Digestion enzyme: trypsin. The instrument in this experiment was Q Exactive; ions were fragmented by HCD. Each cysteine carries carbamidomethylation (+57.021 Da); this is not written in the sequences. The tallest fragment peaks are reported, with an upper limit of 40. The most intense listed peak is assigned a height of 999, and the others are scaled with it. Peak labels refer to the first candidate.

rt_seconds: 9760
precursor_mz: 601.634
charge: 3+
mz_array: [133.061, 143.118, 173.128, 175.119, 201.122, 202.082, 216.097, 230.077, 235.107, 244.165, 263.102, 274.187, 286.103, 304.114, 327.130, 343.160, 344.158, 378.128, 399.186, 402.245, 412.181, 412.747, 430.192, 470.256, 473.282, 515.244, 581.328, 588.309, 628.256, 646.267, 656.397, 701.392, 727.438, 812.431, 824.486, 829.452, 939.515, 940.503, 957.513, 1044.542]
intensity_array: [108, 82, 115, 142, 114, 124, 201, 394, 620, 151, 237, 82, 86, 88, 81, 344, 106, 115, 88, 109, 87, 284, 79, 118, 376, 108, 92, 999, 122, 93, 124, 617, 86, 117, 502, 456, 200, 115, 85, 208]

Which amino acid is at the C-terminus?
Residue: arginine (R).

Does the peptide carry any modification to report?
No, there is none to report.

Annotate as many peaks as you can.
mz,ion
175.119,y1
274.187,y2
402.245,y3
473.282,y4
588.309,y5
701.392,y6
829.452,y7
957.513,y8
1044.542,y9
230.077,b2
343.160,b3
430.192,b4
646.267,b6
812.431,y7-NH3
470.256,y8-H2O++
412.181,b4-H2O
628.256,b6-H2O
202.082,a2
173.128,int. IS-CO
201.122,int. IS
216.097,int. SQ
286.103,int. SES-H2O
304.114,int. SES
344.158,int. SQQ

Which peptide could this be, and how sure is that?
#1 NDISESISQQIDAQVR, probability 99%

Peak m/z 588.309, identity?
It is y5 at m/z 588.309: the last 5 residues (DAQVR), charge 1+.

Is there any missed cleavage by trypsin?
Missed cleavages: none.

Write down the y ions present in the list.
y1, y2, y3, y4, y5, y6, y7, y8 and y9.

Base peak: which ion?
Ion: y5. m/z: 588.309. Corresponds to the last 5 residues (DAQVR), charge 1+.